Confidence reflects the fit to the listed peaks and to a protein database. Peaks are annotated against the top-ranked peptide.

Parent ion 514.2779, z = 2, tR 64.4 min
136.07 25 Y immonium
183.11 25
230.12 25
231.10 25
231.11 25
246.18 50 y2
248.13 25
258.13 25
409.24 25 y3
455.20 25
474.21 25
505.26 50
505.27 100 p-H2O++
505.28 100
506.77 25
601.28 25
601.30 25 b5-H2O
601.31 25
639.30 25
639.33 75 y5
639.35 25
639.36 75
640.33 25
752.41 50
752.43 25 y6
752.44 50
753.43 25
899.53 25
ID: QFLTEYVK - highly likely, 95%
Molecular formula: C49H74N10O14 | Theoretical neutral mass: 1026.5386 Da | Cleavages seen: 4 of 7 | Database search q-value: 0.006 | Residues the ladder does not order: Q1-F2, T4-E5, V7-K8

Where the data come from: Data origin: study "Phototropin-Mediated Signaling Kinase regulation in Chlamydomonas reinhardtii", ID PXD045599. The sample comes from Chlamydomonas reinhardtii. For digestion, trypsin was used. Instrument used: TripleTOF 5600.